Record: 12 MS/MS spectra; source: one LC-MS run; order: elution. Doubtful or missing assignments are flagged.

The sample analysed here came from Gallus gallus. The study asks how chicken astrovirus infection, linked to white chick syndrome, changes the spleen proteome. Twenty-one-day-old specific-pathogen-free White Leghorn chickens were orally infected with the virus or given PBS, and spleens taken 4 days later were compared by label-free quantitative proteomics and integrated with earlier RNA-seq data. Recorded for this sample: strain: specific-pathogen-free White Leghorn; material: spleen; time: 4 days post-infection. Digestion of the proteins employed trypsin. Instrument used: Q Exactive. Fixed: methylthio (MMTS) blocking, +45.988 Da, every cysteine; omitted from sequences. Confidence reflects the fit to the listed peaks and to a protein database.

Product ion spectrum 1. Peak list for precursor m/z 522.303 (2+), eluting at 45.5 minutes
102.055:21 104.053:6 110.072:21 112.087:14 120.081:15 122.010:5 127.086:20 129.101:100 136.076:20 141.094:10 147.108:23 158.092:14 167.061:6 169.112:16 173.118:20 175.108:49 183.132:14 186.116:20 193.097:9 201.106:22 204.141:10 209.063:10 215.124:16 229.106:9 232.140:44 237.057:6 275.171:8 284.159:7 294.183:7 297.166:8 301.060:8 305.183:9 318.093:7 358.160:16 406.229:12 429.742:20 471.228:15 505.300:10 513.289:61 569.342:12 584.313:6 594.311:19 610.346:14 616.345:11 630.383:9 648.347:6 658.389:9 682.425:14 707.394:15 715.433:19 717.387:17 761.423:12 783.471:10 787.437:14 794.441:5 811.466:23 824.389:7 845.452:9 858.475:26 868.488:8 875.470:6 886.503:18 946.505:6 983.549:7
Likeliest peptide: RVEALLEGR with an M+1 precursor [confident]
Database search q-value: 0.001; Protein match: Filamin (Q90WF1); Organism: Gallus gallus
Identified fragments:
mz,ion
102.055,imm(E)
112.087,imm(R-NH3)
158.092,y(1)-NH3
232.140,y(2)
294.183,y(5)²⁺
513.289,parent-NH3²⁺
569.342,b(5)
658.389,y(6)
682.425,b(6)
783.471,a(7)
787.437,y(7)
794.441,b(7)-NH3
811.466,b(7)
868.488,b(8)
886.503,y(8)

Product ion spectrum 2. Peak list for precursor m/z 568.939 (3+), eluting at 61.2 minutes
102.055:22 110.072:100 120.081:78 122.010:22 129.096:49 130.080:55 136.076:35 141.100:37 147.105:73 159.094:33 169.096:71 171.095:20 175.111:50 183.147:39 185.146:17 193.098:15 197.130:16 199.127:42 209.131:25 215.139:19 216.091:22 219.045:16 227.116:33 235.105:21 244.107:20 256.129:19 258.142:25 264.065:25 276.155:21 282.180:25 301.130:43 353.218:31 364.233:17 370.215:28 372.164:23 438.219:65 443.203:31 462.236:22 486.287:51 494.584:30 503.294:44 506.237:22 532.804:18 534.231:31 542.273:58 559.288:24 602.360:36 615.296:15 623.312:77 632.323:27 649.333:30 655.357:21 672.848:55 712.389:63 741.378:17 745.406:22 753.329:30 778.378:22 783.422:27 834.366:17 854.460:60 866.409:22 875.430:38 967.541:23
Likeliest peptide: YHAAVLTNNEEWEK with an M+1 precursor [probable]
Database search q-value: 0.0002; Protein match: Aminopeptidase like 1 (NPEPL1, F1NSZ4); Organism: Gallus gallus
Identified fragments:
mz,ion
102.055,imm(E)
110.072,imm(H)
136.076,imm(Y)
159.094,imm(W)
258.142,y(2)-H2O
276.155,y(2)
301.130,b(2)
372.164,b(3)
443.203,b(4)
462.236,y(3)
542.273,b(5)
655.357,b(6)
834.366,y(6)

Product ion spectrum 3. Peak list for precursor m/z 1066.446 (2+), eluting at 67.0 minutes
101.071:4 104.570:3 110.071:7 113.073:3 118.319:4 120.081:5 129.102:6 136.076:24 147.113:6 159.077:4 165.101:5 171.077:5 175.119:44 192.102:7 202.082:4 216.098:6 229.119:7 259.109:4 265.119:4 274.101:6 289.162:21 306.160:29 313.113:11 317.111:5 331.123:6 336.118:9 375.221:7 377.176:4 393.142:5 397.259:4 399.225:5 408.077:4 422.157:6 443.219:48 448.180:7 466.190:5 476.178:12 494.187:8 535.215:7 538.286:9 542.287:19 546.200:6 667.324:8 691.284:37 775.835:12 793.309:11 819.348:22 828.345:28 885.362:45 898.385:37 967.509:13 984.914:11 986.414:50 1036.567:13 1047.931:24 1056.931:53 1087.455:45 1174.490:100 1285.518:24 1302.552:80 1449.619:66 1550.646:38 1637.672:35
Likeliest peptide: YGDGTSTFQSTTGHCVHMR with an M+1 precursor [confident]
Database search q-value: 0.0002
Identified fragments:
mz,ion
101.071,imm(Q)
110.071,imm(H)
120.081,imm(F)
136.076,imm(Y)
159.077,GT internal
175.119,y(1)
216.098,QS internal
274.101,DGT internal
306.160,y(2)
331.123,GDGT internal
336.118,b(3)
393.142,b(4)
443.219,y(3)
466.190,a(5)
476.178,b(5)-H2O
494.187,b(5)
542.287,y(4)
691.284,y(5)
775.835,y(13)²⁺
819.348,y(14)²⁺
828.345,y(6)
885.362,y(7)
898.385,y(16)²⁺
986.414,y(8)
1056.931,parent-H2O²⁺
1087.455,y(9)
1174.490,y(10)
1285.518,b(13)-H2O
1302.552,y(11)
1449.619,y(12)
1550.646,y(13)

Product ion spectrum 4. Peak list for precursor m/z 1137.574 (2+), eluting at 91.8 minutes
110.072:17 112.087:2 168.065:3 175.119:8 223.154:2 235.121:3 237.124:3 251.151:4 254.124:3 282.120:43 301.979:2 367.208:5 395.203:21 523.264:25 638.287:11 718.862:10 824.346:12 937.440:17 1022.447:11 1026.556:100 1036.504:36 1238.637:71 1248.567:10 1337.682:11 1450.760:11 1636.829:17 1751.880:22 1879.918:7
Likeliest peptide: SGHLQN[+0.9840]GELVPDPEVNEAIVR [probable]
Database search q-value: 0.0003; Protein match: BH3-interacting domain death agonist (BID, Q8JGM8); Organism: Gallus gallus
Identified fragments:
mz,ion
110.072,imm(H)
112.087,imm(R-NH3)
175.119,y(1)
223.154,HL-CO internal
251.151,HL internal
254.124,a(3)
282.120,b(3)
367.208,a(4)
395.203,b(4)
523.264,b(5)
638.287,b(6)
824.346,b(8)
937.440,b(9)
1026.556,y(9)
1036.504,b(10)
1238.637,y(11)
1248.567,b(12)
1636.829,y(15)
1751.880,y(16)
1879.918,y(17)

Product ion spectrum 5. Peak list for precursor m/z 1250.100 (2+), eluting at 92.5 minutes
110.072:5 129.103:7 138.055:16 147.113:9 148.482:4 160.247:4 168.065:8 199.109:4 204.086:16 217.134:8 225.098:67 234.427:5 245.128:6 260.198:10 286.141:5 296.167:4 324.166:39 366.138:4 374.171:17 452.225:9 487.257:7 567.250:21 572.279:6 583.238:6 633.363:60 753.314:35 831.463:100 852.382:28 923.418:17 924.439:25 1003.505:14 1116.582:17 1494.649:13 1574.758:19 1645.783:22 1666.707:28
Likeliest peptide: SHVQDGEVAGSQADLGDPTPFELK with an M+2 precursor [confident]
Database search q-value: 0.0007; Protein match: Ribosome binding protein 1 (RRBP1, A0A8V0Z8S8); Organism: Gallus gallus
Identified fragments:
mz,ion
110.072,imm(H)
129.103,y(1)-H2O
147.113,y(1)
217.134,PF-CO internal
225.098,b(2)
245.128,PF internal
260.198,y(2)
286.141,GEV internal
296.167,a(3)
324.166,b(3)
374.171,PFE internal
452.225,b(4)
487.257,PFEL internal
567.250,b(5)
633.363,y(5)
753.314,b(7)
831.463,y(7)
852.382,b(8)
923.418,b(9)
1003.505,y(9)
1116.582,y(10)
1574.758,y(15)
1645.783,y(16)
1666.707,b(17)

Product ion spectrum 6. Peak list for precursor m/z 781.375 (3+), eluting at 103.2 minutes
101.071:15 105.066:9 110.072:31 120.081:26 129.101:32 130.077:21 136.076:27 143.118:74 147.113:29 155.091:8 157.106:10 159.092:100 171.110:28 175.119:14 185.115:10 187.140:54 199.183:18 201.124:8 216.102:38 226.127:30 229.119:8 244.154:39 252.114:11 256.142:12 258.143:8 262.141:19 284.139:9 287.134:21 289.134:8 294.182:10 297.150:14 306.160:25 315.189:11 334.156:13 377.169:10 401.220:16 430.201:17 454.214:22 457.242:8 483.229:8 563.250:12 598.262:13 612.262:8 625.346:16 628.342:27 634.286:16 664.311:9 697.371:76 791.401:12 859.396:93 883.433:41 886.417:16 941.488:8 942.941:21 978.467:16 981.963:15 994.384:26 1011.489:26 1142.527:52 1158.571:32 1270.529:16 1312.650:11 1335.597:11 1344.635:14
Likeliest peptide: GISQAIEENKEPWPQAWDDK with an M+1 precursor [confident]
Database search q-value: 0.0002
Identified fragments:
mz,ion
101.071,imm(Q)
129.101,y(1)-H2O
143.118,a(2)
147.113,y(1)
159.092,imm(W)
171.110,b(2)
258.143,b(3)
262.141,y(2)
287.134,SQA internal
377.169,y(3)
430.201,y(7)²⁺
457.242,b(5)
563.250,y(4)
598.262,PQAWD internal
634.286,y(5)
859.396,y(7)
886.417,y(14)²⁺
942.941,y(15)²⁺
978.467,y(16)²⁺
1142.527,y(9)

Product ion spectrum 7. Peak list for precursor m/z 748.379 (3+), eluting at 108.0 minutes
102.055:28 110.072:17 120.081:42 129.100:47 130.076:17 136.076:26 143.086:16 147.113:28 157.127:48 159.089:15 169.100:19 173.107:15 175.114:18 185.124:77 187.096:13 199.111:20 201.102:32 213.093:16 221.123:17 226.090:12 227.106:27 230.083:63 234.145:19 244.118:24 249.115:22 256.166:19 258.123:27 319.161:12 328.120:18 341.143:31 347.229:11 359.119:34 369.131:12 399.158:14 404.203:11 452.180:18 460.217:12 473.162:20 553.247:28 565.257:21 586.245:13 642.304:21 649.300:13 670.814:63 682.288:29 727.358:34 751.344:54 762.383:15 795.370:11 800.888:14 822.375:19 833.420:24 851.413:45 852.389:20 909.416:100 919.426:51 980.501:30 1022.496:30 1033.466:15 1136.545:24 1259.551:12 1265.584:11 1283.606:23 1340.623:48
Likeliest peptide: LAAEGVTFIGPDTHAIQAMGDK with an M+1 precursor [confident]
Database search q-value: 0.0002; Protein match: Propionyl-CoA carboxylase alpha chain, mitochondrial (PCCA, A0A8V0XS41); Organism: Gallus gallus
Identified fragments:
mz,ion
102.055,imm(E)
110.072,imm(H)
120.081,imm(F)
147.113,y(1)
256.166,b(3)
319.161,y(3)
642.304,y(12)²⁺
649.300,y(6)
670.814,y(13)²⁺
727.358,y(14)²⁺
762.383,y(7)
800.888,y(15)²⁺
833.420,y(8)
851.413,y(16)²⁺
1265.584,y(12)-H2O
1283.606,y(12)
1340.623,y(13)

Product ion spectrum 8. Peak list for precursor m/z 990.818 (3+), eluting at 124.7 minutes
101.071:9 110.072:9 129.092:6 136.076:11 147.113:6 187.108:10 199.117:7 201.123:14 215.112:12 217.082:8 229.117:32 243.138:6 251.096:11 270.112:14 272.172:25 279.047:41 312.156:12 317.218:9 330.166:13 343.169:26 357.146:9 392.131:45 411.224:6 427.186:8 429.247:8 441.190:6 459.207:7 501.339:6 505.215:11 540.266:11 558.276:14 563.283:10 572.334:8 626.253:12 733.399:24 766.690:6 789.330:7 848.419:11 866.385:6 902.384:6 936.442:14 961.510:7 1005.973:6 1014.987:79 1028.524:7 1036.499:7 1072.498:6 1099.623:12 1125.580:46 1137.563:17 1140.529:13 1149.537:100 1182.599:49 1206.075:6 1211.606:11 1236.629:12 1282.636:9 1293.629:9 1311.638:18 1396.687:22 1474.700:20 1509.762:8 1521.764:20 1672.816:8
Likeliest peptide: VELSEIPGDPGSDYINASYIDGFKEPR with an M+2 precursor [confident]
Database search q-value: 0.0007
Identified fragments:
mz,ion
136.076,imm(Y)
201.123,a(2)
217.082,SE internal
229.117,b(2)
272.172,y(2)
312.156,ELS-H2O internal
330.166,ELS internal
411.224,b(4)-H2O
459.207,ELSE internal
540.266,b(5)-H2O
558.276,b(5)
733.399,y(6)
848.419,y(7)
961.510,y(8)
1005.973,y(18)-H2O²⁺
1014.987,y(18)²⁺
1072.498,y(19)²⁺
1140.529,y(21)-H2O²⁺
1149.537,y(21)²⁺
1206.075,y(22)²⁺
1211.606,y(10)
1282.636,y(11)
1396.687,y(12)
1509.762,y(13)
1672.816,y(14)

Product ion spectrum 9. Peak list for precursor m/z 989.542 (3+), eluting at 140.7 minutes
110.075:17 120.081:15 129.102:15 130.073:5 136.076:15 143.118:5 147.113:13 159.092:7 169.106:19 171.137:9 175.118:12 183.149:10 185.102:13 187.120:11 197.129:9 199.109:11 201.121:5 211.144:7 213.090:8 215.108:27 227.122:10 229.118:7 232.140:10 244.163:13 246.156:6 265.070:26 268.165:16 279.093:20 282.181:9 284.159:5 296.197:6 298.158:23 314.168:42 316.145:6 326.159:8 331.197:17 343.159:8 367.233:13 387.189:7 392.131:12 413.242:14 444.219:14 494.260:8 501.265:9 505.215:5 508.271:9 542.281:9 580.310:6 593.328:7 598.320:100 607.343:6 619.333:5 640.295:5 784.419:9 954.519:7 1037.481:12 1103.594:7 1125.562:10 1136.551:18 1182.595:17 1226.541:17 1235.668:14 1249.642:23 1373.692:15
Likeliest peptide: DVVVEPAVVPEPIAVESPIAAVSVPPQEK with an M+1 precursor [probable]
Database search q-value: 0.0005
Identified fragments:
mz,ion
129.102,y(1)-H2O
147.113,y(1)
268.165,PAV internal
282.181,PIA internal
284.159,SVP internal
296.197,VVP internal
314.168,b(3)
367.233,PAVV internal
387.189,y(3)-NH3
413.242,b(4)
501.265,y(4)
542.281,b(5)
580.310,y(5)-H2O
593.328,PAVVPE internal
598.320,y(5)
607.343,PEPIAV internal
784.419,y(7)
954.519,y(9)

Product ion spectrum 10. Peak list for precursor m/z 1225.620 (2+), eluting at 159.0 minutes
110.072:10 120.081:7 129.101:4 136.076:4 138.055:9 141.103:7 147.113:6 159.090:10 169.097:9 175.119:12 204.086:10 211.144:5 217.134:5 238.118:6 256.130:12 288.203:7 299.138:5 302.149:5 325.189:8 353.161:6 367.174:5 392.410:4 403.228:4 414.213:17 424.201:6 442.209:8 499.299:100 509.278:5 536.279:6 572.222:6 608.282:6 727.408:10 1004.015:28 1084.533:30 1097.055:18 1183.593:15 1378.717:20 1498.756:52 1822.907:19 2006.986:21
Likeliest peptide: APSWPSPLNPFAVGGQDLDPLGGR with an M+2 precursor [probable]
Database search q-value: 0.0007; Protein match: Proteasome inhibitor PI31 subunit (PSMF1, Q5ZJL3); Organism: Gallus gallus
Identified fragments:
mz,ion
120.081,imm(F)
141.103,a(2)
159.090,imm(W)
169.097,b(2)
175.119,y(1)
211.144,PL internal
238.118,b(3)-H2O
256.130,b(3)
325.189,PLN internal
414.213,a(4)
424.201,b(4)-H2O
442.209,b(4)
499.299,y(5)
608.282,b(6)-H2O
727.408,y(7)
1004.015,y(20)²⁺
1084.533,y(11)
1097.055,y(21)²⁺
1183.593,y(12)
1498.756,y(15)

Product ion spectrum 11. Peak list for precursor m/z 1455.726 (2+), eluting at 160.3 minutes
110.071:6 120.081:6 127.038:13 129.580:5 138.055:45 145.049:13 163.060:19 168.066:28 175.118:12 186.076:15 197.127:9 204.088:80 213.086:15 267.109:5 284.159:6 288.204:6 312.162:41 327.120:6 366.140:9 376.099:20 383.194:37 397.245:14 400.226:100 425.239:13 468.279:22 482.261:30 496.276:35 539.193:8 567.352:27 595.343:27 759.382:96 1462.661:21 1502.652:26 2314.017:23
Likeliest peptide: LPDVAVPTIQN[+0.9840]GAAVSDLSWDPFDPQR with an M+1 precursor [possible]; or LPDVAVPTIQNGAAVSDLSWDPFDPQR with an M+2 precursor [possible]
Identified fragments, assuming the first:
mz,ion
120.081,imm(F)
175.118,y(1)
383.194,PDVA internal
397.245,a(4)
400.226,y(3)
425.239,b(4)
468.279,a(5)
482.261,PDVAV internal
496.276,b(5)
567.352,a(6)
595.343,b(6)
759.382,y(6)
1462.661,y(12)

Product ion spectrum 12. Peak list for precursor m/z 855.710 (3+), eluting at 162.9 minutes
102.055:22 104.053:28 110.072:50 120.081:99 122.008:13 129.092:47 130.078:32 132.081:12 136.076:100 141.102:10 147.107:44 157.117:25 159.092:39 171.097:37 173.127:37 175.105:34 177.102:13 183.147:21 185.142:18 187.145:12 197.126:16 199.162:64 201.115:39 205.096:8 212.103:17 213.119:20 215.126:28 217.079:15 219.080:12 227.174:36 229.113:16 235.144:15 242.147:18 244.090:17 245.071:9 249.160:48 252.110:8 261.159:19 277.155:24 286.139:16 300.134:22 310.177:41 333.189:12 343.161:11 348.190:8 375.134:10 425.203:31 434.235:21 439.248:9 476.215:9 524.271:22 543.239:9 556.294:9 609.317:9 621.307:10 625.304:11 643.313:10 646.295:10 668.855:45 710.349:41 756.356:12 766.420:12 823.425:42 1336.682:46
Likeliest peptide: VTLDNAFMENCDENVLWVDYK with an M+1 precursor [probable]
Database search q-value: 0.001
Identified fragments:
mz,ion
102.055,imm(E)
104.053,imm(M)
120.081,imm(F)
136.076,imm(Y)
159.092,imm(W)
173.127,a(2)
310.177,y(2)
343.161,LDN internal
375.134,MEN internal
425.203,y(3)
524.271,y(4)
710.349,y(5)